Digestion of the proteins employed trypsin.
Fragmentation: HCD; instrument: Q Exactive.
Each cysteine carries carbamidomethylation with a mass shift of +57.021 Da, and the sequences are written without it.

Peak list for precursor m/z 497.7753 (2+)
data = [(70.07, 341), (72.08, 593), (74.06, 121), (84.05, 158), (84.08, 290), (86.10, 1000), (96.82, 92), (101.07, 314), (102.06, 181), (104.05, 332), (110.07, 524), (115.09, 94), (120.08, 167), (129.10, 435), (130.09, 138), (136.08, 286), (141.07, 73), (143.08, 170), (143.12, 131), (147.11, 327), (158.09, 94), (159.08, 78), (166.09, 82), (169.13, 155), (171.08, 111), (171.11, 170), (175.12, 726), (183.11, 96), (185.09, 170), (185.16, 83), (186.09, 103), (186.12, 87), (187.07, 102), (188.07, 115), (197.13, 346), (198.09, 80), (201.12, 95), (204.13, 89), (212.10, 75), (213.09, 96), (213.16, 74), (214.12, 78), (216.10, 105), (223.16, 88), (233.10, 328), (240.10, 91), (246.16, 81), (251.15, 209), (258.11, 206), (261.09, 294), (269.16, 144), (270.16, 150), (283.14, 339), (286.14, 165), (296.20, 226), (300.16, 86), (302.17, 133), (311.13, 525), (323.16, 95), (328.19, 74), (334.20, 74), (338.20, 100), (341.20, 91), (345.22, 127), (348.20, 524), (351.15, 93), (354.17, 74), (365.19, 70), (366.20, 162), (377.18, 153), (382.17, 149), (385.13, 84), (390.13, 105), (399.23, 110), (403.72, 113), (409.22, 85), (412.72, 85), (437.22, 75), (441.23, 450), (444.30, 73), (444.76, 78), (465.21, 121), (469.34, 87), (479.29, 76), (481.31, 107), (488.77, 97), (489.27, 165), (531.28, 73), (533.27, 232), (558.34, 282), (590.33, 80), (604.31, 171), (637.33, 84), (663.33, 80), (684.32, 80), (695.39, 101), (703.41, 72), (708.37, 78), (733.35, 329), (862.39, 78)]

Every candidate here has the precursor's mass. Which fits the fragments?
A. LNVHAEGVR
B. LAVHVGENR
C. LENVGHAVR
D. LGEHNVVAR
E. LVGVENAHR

D fits best. Looking at matched b and y ions, we get 2 for A, 2 for B, 3 for C, 12 for D and 3 for E.

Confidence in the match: confident
Interpreted peaks: 86.10 immonium L/I | 175.12 y1 | 72.08 immonium V | 348.20 y6++ | 110.07 immonium H | 441.23 y8++ | 558.34 y5 | 102.06 immonium E | 171.11 b2 | 489.27 precursor-NH3++ | 366.20 b7-H2O++ | 84.05 immonium E-H2O | 143.12 a2 | 345.22 y3 | 403.72 y7-H2O++ | 695.39 y6 | 488.77 precursor-H2O++ | 158.09 y1-NH3 | 300.16 b3 | 412.72 y7++ | 409.22 a4 | 246.16 y2 | 437.22 b4 | 444.30 y4
Probable co-eluting peptide: MEEAGVSDR (2+, m/z 497.22): 261.09 b2 | 377.18 y3 | 390.13 b3 | 533.27 y5 | 604.31 y6 | 733.35 y7 | 862.39 y8